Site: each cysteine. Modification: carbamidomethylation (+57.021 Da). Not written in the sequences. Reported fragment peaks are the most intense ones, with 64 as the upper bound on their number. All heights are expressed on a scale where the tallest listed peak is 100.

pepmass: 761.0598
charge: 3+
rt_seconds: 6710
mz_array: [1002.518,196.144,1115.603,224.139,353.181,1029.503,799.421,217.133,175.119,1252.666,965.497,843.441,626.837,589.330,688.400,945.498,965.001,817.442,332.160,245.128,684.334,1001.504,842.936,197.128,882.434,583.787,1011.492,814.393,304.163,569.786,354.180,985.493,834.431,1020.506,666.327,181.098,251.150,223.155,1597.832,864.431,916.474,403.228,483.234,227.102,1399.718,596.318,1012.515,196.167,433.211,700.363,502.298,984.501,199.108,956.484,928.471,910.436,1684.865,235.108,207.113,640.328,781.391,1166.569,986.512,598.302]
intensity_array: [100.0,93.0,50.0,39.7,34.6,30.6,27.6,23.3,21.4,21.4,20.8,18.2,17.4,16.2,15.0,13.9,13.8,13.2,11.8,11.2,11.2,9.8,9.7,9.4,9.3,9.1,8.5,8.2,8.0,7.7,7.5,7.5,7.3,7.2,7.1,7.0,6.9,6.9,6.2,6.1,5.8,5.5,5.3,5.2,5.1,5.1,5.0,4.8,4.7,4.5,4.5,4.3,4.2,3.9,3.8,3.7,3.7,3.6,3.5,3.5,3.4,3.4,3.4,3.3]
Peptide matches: {"QIE[Dehydrated]PFSPTFHLGQEVSVVER": "fair, 75%"}
Interpreted peaks:
y1	175.119
internal PT-H2O	181.098
internal PT	199.108
internal FS-CO	207.113
internal PF-CO	217.133
internal HL-CO	223.155
b2-H2O	224.139
internal FS	235.108
internal PF	245.128
internal HL	251.150
y2	304.163
internal PFS	332.160
b3	353.181
y3	403.228
b4-NH3	433.211
internal PTFH	483.234
y4	502.298
b10++	583.787
y5	589.330
internal PTFHL	596.318
y11++	626.837
b11++	640.328
b6-H2O	666.327
b6	684.334
y6	688.400
y12++	700.363
b7	781.391
y14++	799.421
y7	817.442
y15-NH3++	834.431
y15++	842.936
y15++ 13C	843.441
b8-H2O	864.431
b8	882.434
y16++	916.474
y8-NH3	928.471
y8	945.498
y17-NH3++	956.484
y17++	965.001
y17++ 13C	965.497
y9-H2O	984.501
y9-NH3	985.493
a9	1001.504
y9	1002.518
b9-H2O	1011.492
y18++	1020.506
b9	1029.503
y10	1115.603
b10	1166.569
y11	1252.666
y12	1399.718
y14	1597.832
y15	1684.865

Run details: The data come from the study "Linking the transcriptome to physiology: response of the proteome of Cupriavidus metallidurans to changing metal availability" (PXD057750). Sample source (organism): Cupriavidus metallidurans CH34. Experimental condition: medium: Tris-buffered mineral salt medium with sodium gluconate. Proteolysis was carried out with trypsin. Instrument: Orbitrap Exploris 480 (fragmentation by HCD).